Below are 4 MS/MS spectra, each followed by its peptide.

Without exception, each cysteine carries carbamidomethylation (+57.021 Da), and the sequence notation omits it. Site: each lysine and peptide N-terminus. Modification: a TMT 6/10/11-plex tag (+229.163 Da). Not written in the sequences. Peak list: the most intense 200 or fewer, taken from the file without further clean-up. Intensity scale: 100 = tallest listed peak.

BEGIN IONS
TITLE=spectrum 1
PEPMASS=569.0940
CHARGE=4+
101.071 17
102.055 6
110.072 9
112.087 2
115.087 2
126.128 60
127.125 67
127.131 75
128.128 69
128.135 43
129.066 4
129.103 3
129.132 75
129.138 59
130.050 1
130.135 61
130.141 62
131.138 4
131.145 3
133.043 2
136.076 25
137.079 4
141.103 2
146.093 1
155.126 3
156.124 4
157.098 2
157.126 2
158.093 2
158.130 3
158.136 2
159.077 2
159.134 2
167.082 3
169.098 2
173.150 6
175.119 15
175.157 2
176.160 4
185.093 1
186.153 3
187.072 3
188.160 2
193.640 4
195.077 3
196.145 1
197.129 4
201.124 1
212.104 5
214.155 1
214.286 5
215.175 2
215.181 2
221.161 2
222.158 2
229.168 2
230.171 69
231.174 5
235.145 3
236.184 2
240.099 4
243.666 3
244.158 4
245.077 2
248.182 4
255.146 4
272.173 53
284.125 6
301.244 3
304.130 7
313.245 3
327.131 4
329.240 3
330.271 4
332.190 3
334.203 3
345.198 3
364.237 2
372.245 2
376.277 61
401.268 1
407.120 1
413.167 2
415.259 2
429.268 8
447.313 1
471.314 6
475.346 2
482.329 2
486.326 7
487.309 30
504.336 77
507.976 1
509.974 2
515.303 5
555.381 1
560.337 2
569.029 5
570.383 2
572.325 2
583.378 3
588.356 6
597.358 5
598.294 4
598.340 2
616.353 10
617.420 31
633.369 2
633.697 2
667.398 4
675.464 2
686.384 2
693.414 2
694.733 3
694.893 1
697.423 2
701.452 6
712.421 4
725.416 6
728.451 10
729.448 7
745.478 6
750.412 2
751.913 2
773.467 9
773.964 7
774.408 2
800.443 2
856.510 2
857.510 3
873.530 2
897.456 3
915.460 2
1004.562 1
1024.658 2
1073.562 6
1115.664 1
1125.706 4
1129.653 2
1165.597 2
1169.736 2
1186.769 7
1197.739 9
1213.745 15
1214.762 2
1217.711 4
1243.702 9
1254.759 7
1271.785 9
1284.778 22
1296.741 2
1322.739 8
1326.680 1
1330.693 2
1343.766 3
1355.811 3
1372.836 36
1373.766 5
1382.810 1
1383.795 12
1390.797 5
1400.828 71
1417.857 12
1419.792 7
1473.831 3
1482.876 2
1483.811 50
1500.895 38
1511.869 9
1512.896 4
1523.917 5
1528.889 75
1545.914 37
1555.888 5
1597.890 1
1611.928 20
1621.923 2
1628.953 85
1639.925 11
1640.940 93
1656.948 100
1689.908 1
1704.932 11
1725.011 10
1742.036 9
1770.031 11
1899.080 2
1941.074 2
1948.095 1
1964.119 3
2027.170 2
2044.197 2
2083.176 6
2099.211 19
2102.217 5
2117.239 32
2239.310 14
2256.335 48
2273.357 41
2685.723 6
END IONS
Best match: RLTEQKGEQQIQK (confidence 0.99)
Modifications: only the fixed ones
Formula: C90[13C]12H176N25[15N]3O29
Explained intensity: 61%
Organism: Homo sapiens
Residues the ladder does not order: L2-Q5, K6-G7
Fragment ions: 1656.948 is b10; 1628.953 is a10; 504.336 is y2; 1528.889 is b9; 129.132 is tag reporter; 127.131 is tag reporter; 1400.828 is b8; 128.128 is tag reporter; 230.171 is tag ion; 127.125 is tag reporter; 130.141 is tag reporter; 376.277 is y1; 130.135 is tag reporter; 126.128 is tag reporter; 129.138 is tag reporter; 128.135 is tag reporter; 2273.357 is precursor; 1500.895 is a9; 1372.836 is a8; 617.420 is y3; 487.309 is y2-17; 101.071 is Q immonium; 1383.795 is b8-17; 1770.031 is b11; 1639.925 is b10-17; 728.451 is y4-17; 1742.036 is a11; 1511.869 is b9-17; 1271.785 is b7; 1197.739 is b6-17; 1254.759 is b7-17; 486.326 is y2-18; 102.055 is E immonium; 745.478 is y4; 231.174 is tag ion 13C; 193.640 is b1(2+); 244.158 is y2-17(2+); 131.138 is tag reporter; 712.421 is b4-17; 857.510 is b5; 131.145 is tag reporter; 583.378 is b3-17; 873.530 is y5; 112.087 is R-17 immonium; 633.369 is b12(3+); 856.510 is y5-17; 482.329 is b2-17; 1382.810 is b8-18

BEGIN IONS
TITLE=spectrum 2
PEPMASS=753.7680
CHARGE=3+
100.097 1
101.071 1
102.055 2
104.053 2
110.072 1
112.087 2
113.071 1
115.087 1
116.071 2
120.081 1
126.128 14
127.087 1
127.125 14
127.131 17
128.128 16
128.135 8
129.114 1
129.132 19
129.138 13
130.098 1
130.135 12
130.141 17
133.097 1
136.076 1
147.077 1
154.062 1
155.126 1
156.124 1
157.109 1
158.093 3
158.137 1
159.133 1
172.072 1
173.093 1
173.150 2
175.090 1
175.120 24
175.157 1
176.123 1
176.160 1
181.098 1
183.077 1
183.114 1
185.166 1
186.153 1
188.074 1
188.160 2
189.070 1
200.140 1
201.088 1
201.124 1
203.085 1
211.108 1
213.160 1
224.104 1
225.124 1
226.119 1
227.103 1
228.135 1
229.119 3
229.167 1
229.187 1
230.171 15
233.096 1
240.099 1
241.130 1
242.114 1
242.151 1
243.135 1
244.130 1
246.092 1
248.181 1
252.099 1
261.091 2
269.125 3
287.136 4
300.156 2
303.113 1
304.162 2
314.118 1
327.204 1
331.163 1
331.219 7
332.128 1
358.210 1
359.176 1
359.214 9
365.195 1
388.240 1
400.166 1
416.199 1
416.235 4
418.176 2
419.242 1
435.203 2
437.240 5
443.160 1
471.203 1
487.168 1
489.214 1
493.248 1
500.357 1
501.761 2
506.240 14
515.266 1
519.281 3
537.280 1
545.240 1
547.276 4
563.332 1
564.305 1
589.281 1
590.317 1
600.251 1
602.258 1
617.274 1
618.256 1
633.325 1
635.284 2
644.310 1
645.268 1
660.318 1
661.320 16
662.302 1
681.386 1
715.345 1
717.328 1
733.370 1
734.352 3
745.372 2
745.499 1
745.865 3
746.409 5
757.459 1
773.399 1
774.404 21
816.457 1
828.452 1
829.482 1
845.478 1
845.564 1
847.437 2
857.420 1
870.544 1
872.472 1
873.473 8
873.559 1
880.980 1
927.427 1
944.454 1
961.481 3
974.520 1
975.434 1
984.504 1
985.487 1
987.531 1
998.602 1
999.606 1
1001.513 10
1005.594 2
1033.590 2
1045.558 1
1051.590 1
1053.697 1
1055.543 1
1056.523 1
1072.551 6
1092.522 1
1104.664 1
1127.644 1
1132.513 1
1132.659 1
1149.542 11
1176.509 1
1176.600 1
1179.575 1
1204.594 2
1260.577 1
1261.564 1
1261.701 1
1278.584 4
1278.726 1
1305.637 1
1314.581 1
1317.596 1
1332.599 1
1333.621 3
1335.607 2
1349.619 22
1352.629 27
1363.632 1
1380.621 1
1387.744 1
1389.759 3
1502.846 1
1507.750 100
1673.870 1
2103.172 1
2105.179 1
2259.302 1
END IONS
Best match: KGTQCVEQIQELVLR (confidence 0.90)
Modifications: only the fixed ones
Formula: C92[13C]8H173N25[15N]2O29S
Explained intensity: 33%
Organism: Homo sapiens
Residues the ladder does not order: K1-T3, Q10-E11, L12-L14
Fragment ions: 175.120 is y1; 129.132 is tag reporter; 127.131 is tag reporter; 130.141 is tag reporter; 128.128 is tag reporter; 230.171 is tag ion; 127.125 is tag reporter; 126.128 is tag reporter; 129.138 is tag reporter; 130.135 is tag reporter; 128.135 is tag reporter; 1389.759 is b8; 158.093 is y1-17; 1005.594 is a5; 112.087 is R-17 immonium; 1033.590 is b5; 102.055 is E immonium; 2259.302 is precursor; 1261.701 is b7; 1132.659 is b6; 157.109 is y1-18; 873.559 is b4; 1127.644 is y9; 757.459 is y6; 1104.664 is a6; 101.071 is Q immonium; 500.357 is y4; 845.564 is a4; 129.114 is R immonium; 870.544 is y7; 745.499 is b3; 999.606 is y8 13C; 176.123 is y1 13C; 998.602 is y8; 1502.846 is b9

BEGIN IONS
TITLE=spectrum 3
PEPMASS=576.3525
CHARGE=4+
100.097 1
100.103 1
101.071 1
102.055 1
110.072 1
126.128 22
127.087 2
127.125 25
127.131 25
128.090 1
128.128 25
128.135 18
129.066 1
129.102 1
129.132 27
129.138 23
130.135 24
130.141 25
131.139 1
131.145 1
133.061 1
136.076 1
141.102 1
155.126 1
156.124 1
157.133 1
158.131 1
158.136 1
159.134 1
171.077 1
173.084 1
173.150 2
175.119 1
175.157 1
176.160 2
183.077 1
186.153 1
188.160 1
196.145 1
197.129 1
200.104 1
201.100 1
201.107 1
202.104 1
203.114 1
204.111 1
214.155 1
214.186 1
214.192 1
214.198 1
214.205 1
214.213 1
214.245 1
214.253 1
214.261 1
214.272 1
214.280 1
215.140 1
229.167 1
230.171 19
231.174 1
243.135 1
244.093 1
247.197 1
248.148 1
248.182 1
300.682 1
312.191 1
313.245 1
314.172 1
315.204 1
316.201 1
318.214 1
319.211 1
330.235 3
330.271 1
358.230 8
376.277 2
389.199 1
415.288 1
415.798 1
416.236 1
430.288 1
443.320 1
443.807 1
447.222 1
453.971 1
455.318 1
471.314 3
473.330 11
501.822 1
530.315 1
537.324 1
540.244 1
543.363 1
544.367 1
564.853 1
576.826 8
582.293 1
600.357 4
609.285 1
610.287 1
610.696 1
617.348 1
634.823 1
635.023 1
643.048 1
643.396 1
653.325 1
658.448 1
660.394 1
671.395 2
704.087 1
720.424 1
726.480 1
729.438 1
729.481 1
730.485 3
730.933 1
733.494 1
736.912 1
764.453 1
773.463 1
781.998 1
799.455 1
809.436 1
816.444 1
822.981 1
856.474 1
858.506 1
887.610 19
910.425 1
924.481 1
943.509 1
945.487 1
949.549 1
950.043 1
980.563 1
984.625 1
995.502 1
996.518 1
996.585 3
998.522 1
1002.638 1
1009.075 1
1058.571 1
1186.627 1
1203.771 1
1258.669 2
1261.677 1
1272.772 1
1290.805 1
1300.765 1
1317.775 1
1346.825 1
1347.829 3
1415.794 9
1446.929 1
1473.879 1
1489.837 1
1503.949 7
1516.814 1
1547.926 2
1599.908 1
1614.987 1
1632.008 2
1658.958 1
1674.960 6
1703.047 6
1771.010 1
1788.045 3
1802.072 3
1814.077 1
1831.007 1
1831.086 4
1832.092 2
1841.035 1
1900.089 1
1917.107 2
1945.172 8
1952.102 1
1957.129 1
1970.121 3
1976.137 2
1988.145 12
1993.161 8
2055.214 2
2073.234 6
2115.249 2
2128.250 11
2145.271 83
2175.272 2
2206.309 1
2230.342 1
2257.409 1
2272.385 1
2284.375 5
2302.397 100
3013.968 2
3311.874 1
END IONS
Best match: QIEAQGSKDGKPK (confidence 0.99)
Modifications: only the fixed ones
Formula: C90[13C]16H180N22[15N]4O29
Explained intensity: 64%
Organism: Homo sapiens
Residues the ladder does not order: none
Fragment ions: 2302.397 is precursor; 129.132 is tag reporter; 127.131 is tag reporter; 130.141 is tag reporter; 128.128 is tag reporter; 127.125 is tag reporter; 130.135 is tag reporter; 129.138 is tag reporter; 126.128 is tag reporter; 230.171 is tag ion; 887.610 is y4; 128.135 is tag reporter; 473.330 is y2; 1415.794 is b9; 1945.172 is y12; 358.230 is b1; 1503.949 is y8; 1703.047 is y10; 600.357 is b3; 471.314 is b2; 330.235 is a1; 671.395 is b4; 376.277 is y1; 1632.008 is y9; 610.696 is b11(3+); 1614.987 is y9-17; 131.139 is tag reporter; 231.174 is tag ion 13C; 501.822 is y5(2+); 1446.929 is y7; 101.071 is Q immonium; 131.145 is tag reporter; 799.455 is b5; 443.320 is a2; 1300.765 is b8; 1002.638 is y5; 102.055 is E immonium; 856.474 is b6; 1814.077 is y11-18; 415.798 is y3(2+); 617.348 is internal-GSKD; 643.048 is b12(3+); 943.509 is b7; 453.971 is y6(3+); 643.396 is a4; 1272.772 is a8; 455.318 is y2-18; 314.172 is internal-IEA; 984.625 is y5-18; 736.912 is b10(2+); 530.315 is internal-KDG

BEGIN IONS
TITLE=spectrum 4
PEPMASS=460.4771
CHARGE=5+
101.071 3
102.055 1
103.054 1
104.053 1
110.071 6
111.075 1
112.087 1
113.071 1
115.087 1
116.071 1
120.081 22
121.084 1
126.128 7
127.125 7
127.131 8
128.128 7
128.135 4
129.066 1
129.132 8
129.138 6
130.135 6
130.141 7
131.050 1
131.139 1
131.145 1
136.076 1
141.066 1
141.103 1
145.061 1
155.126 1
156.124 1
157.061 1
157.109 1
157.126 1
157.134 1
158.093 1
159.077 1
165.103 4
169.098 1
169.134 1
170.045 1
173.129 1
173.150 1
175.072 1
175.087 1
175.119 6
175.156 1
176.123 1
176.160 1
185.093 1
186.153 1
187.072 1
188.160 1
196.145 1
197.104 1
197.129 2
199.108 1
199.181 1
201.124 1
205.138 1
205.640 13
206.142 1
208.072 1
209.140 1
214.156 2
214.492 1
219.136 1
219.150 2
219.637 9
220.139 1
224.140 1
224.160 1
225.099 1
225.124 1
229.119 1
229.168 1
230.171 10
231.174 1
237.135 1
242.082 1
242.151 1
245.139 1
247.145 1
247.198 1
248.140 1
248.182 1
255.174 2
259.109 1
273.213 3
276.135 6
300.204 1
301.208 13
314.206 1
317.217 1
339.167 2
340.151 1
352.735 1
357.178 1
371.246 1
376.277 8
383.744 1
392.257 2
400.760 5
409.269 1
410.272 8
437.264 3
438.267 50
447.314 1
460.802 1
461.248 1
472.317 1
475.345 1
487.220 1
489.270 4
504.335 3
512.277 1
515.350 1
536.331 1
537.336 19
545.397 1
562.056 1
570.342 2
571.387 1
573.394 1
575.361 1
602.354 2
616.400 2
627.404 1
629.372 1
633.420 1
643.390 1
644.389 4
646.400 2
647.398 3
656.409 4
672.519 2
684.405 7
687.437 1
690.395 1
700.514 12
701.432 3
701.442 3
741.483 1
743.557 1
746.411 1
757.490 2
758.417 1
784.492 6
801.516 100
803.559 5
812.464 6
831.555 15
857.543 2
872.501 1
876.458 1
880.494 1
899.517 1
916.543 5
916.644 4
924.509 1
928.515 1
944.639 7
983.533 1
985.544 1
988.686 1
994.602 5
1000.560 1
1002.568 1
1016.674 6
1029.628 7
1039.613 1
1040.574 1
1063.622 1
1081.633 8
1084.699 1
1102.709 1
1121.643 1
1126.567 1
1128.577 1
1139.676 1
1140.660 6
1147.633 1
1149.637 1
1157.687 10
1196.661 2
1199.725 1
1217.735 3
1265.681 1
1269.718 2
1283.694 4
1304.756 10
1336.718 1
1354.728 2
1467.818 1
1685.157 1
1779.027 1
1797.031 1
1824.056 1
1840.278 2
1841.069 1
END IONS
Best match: IKMIASDSHRPEVK (confidence 0.99)
Modifications: only the fixed ones
Formula: C93[13C]12H179N24[15N]3O27S
Explained intensity: 30%
Organism: Homo sapiens
Residues the ladder does not order: I1-K2, P11-E12
Fragment ions: 831.555 is b3; 700.514 is b2; 1304.756 is b8; 230.171 is tag ion; 129.132 is tag reporter; 127.131 is tag reporter; 376.277 is y1; 1081.633 is y7; 944.639 is b4; 128.128 is tag reporter; 127.125 is tag reporter; 126.128 is tag reporter; 130.141 is tag reporter; 130.135 is tag reporter; 110.071 is H immonium; 129.138 is tag reporter; 994.602 is y6; 803.559 is a3; 128.135 is tag reporter; 1283.694 is y9; 916.644 is a4; 1217.735 is b7; 701.442 is y4; 1196.661 is y8; 672.519 is a2; 1354.728 is y10; 857.543 is y5; 475.345 is y2; 104.053 is M immonium; 112.087 is R-17 immonium; 102.055 is E immonium; 1265.681 is y9-18; 1084.699 is b6-18; 231.174 is tag ion 13C; 1336.718 is y10-18; 1102.709 is b6; 1063.622 is y7-18; 1199.725 is b7-18; 1467.818 is y11; 131.139 is tag reporter; 111.075 is H immonium 13C; 131.145 is tag reporter

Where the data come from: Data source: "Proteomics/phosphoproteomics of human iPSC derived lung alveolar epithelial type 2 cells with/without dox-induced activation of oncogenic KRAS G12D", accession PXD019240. Material from Homo sapiens was analysed. The sample was digested using trypsin. Run on Q Exactive HF-X. Charge deconvolution was applied to those fragments whose charge was readable.